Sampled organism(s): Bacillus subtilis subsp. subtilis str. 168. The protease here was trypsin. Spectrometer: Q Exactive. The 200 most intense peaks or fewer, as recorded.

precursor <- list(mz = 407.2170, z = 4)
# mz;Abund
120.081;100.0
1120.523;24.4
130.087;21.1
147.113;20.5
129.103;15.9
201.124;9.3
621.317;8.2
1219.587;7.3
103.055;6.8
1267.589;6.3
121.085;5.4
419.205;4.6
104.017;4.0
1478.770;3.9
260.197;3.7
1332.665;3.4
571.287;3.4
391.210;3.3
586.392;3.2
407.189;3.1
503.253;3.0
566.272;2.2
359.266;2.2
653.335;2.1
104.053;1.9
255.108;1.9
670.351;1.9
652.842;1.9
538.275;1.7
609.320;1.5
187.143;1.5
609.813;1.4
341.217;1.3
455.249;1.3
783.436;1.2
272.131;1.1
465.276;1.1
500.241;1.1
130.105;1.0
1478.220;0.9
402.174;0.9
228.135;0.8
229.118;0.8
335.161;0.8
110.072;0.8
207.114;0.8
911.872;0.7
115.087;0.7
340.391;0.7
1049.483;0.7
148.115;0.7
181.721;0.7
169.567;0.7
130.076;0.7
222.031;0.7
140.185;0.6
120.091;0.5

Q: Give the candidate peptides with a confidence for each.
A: FDRFMALRDDVLK (confidence 0.99)

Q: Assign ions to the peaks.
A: imm. M (104.05), imm. F (120.08), imm. F M+1 (121.09), y1-H2O (129.10), y1-NH3 (130.09), y1-H2O M+1 (130.11), y1 (147.11), y1 M+1 (148.12), y2 (260.20), y3 (359.27), a3 (391.21), b3-NH3 (402.17), b3 (419.21), y11^3 (455.25), y8^2 (465.28), a4 (538.28), b4 (566.27), b10 (1267.59), y12 (1478.77)

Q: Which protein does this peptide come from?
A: Isoleucine--tRNA ligase (ileS, Q45477), residues 799 to 811.

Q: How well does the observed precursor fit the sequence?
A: Error -0.4 ppm vs. calculated m/z 407.2172.